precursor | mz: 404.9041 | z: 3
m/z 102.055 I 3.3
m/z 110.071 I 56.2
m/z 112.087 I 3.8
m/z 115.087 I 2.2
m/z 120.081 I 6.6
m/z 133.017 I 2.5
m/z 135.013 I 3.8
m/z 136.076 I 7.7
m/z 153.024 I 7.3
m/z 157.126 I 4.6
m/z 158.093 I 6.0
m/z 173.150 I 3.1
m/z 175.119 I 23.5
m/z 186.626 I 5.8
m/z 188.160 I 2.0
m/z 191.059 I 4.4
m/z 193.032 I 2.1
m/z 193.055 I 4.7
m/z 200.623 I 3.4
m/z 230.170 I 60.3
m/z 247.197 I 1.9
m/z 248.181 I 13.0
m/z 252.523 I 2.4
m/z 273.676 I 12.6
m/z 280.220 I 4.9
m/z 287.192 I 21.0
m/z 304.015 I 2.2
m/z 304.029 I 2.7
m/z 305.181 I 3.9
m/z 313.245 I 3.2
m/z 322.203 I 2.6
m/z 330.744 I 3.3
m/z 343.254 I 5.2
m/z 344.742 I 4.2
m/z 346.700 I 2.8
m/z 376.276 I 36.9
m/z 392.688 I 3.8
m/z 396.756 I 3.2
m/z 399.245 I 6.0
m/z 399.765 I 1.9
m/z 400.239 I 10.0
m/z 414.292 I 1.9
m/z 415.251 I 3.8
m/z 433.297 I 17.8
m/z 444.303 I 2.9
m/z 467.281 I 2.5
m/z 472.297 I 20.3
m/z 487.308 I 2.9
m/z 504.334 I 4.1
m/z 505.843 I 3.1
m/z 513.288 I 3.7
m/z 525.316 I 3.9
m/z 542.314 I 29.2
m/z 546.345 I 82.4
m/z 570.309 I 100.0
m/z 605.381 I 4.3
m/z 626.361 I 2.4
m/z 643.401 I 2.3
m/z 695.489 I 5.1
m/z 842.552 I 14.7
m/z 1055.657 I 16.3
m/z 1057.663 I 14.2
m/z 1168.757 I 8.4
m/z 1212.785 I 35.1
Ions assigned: y1 +K[TMT6plex] at 376.28 | y2 +G at 433.30 | y3 +P[Oxidation] at 546.35 | y3++ at 273.68 | y4 +P at 643.40 | y4++ at 322.20 | b1 +[TMT6plex]-G at 287.19 | b2 +P[Oxidation] at 400.24 | b3 +P[Oxidation] at 513.29 | b4 +G at 570.31 | a4 at 542.31 | intact tag at 230.17
What it could be:
1. [TMT6plex]-GP[Oxidation]P[Oxidation]GPP[Oxidation]GK[TMT6plex]: 90%
Elemental formula: C48[13C]8H91N11[15N]2O16
Calculated mass: 1211.6916 Da
Precursor mass error: -0.9 ppm
Intensity explained: 51%
Bonds covered: 7 of 7
Neutral mass: 1211.690 Da

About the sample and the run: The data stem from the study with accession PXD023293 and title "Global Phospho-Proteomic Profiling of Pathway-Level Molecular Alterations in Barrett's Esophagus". Species of origin: Homo sapiens. Sample conditions: material: esophageal biopsy; multiplexed: Barrett's esophagus, paired adjacent normal and non-Barrett's control biopsies. Digestion was done with trypsin. Tandem mass spectra were obtained on Q Exactive HF-X. Where isotope peaks gave a fragment's charge, it was converted to its singly charged m/z.